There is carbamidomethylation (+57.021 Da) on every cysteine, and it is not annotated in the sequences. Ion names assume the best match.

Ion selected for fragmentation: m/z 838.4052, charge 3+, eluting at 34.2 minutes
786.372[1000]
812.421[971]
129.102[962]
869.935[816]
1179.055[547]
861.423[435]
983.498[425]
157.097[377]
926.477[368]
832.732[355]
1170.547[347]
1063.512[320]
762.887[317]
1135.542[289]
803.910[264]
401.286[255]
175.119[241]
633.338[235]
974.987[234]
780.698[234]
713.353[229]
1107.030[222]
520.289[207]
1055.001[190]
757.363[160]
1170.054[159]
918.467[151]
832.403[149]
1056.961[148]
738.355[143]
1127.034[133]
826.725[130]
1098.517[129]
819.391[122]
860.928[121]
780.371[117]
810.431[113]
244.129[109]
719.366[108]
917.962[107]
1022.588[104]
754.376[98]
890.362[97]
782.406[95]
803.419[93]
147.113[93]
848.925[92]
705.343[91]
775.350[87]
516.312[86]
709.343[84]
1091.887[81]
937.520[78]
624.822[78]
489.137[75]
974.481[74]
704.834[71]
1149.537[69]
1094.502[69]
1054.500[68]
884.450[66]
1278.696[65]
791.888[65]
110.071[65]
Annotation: a2+ (129.102), b2+ (157.097), y1+ (175.119), b3+ (244.129), y3+ (401.286), y4+ (516.312), y9++ (520.289), y11-NH3++ (624.822), y11++ (633.338), y12-NH3++ (704.834), y12++ (713.353), y13-NH3++ (754.376), y20+++ (757.363), y13++ (762.887), y21+++ (786.372), y14-H2O++ (803.419), y14-NH3++ (803.910), y14++ (812.421), y22+++ (819.391), parent-H2O+++ (832.403), parent-NH3+++ (832.732), y15-H2O++ (860.928), y15-NH3++ (861.423), y15++ (869.935), b9+ (890.362), y16-NH3++ (917.962), y16-NH3++ iso1 (918.467), y16++ (926.477), y17-NH3++ (974.987), y17++ (983.498), y18-H2O++ (1054.500), y18-NH3++ (1055.001), b20++ (1056.961), y18++ (1063.512), y19-NH3++ (1098.517), y19++ (1107.030), y20-NH3++ (1127.034), y20++ (1135.542), b22++ (1170.054), y21-NH3++ (1170.547), y21++ (1179.055)
Peptide matches:
1. GVSGSCNIDVVCPEGD[Dehydrated]GRRDIIR	65%
2. GVSGSCNIDVVCPEGDGRRD[Dehydrated]IIR	15%
The fragments leave the site open.
Protein match: Protease 1 (P15636)
Residues: 206-228
Taxon: Achromobacter lyticus

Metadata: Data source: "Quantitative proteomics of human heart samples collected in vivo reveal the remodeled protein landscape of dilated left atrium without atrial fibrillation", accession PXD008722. Species of origin: Homo sapiens. Deep label-free proteomics of cardiac biopsies taken during mitral valve surgery from patients with mitral valve regurgitation and dilated left atrium but no atrial fibrillation, comparing right atrium, left atrium and left ventricle. These runs cover only right atrial biopsies from three individuals, each pre-fractionated into 12 high-pH fractions. Conditions of this sample: material: right atrium biopsy; clinical group: mitral valve regurgitation; fraction: 4. Digested with trypsin. Instrument used: Q Exactive. Fragmentation used: HCD.